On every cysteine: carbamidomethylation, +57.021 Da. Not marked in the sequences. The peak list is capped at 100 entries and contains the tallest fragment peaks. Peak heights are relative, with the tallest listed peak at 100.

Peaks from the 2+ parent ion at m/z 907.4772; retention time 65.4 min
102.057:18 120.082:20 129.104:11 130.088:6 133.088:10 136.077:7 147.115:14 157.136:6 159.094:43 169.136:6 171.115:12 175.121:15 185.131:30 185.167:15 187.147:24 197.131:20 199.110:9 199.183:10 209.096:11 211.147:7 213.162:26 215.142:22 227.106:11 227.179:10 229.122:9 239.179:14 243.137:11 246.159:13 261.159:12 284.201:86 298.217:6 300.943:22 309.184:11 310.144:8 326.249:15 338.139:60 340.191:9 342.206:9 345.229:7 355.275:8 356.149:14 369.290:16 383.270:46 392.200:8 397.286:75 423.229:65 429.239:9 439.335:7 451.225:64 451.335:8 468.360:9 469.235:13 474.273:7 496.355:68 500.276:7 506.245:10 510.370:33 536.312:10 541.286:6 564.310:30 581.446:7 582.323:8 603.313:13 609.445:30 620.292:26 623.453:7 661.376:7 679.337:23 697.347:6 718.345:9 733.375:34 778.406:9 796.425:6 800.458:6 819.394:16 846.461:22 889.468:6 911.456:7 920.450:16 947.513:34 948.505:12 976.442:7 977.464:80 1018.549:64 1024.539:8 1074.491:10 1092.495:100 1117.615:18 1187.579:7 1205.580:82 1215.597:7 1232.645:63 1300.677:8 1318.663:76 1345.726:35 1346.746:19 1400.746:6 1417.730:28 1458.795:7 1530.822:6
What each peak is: 102.057 (a1), 129.104 (y1-H2O), 130.088 (y1-NH3), 147.115 (y1), 199.110 (a2), 209.096 (b2-H2O), 227.106 (b2), 261.159 (y3), 338.139 (b3-H2O), 340.191 (internal PEI), 342.206 (internal IID), 356.149 (b3), 392.200 (y4), 451.225 (b4-H2O), 469.235 (b4), 506.245 (y5), 564.310 (b5-H2O), 582.323 (b5), 620.292 (y6), 679.337 (b6-H2O), 697.347 (b6), 733.375 (y7), 778.406 (b7-H2O), 796.425 (b7), 846.461 (y8), 947.513 (y9), 1018.549 (y10), 1117.615 (y11), 1232.645 (y12), 1345.726 (y13)
ID: EPEIIDVATLLNNMGGK (0.90)
Calculated mass: 1812.9292 Da | Matched intensity: 31% | Bond coverage: 14 of 16 | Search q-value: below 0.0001 | Protein's organism: Carnobacterium divergens | Order not fixed by the main ion series: E1-P2

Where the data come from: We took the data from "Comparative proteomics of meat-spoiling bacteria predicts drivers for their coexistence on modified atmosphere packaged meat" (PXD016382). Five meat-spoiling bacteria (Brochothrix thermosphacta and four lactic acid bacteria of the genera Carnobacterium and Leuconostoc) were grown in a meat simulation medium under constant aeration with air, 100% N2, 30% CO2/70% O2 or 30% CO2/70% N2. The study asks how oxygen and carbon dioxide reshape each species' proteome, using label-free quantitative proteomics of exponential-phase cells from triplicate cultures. Experimental condition: material: bacterial cells; medium: meat simulation medium; time: exponential growth phase. Proteolytic enzyme: trypsin. Instrument and fragmentation method: Q Exactive HF-X, HCD.